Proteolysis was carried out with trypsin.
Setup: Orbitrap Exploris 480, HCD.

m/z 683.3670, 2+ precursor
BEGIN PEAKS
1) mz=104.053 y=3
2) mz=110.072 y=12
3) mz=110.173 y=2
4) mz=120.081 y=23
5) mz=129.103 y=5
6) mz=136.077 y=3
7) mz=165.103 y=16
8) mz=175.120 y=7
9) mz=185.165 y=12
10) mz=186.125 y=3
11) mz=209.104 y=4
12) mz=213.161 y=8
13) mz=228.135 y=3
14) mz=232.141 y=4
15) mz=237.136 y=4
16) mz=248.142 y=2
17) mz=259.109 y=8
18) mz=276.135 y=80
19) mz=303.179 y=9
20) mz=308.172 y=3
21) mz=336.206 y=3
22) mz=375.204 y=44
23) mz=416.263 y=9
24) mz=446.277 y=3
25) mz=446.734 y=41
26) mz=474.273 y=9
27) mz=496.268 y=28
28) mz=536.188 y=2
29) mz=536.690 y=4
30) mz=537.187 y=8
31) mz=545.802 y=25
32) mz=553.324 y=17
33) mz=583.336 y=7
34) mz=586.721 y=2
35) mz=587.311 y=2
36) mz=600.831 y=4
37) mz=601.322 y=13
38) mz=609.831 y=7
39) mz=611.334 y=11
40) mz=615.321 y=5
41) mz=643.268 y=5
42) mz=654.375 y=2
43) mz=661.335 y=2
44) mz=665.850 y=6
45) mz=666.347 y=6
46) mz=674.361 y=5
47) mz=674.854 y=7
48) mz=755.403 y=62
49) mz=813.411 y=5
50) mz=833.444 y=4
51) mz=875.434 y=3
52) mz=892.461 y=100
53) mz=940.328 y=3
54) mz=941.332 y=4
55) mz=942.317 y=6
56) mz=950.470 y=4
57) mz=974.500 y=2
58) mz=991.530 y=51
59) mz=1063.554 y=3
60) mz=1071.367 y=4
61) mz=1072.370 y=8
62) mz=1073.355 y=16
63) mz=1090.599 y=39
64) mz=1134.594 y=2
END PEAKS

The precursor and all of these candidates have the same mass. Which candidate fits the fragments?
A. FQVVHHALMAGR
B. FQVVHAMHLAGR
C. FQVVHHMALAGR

Option: B; peptide: FQVVHAMHLAGR. The counts of b and y ions that match are 17 for A, 21 for B and 19 for C.

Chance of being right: 0.99
Labelled peaks: 892.461 y8; 276.135 b2; 755.403 y7; 991.530 y9; 375.204 b3; 446.734 y8 2+; 1090.599 y10; 496.268 y9 2+; 545.802 y10 2+; 120.081 F immonium; 553.324 y5; 601.322 y11-NH3 2+; 110.072 H immonium; 611.334 b5; 416.263 y4; 474.273 b4; 303.179 y3; 259.109 b2-NH3; 583.336 a5; 674.854 prec-NH3 2+; 175.120 y1; 609.831 y11 2+; 674.361 prec-H2O 2+; 813.411 b7; 232.141 y2; 950.470 b8; 209.104 HA internal; 237.136 VH internal; 1063.554 b9; 446.277 a4; 228.135 QV internal; 104.053 M immonium; 308.172 VHA internal; 875.434 y8-NH3; 336.206 VVH internal; 248.142 a2; 1134.594 b10; 974.500 y9-NH3; 587.311 b11-H2O 2+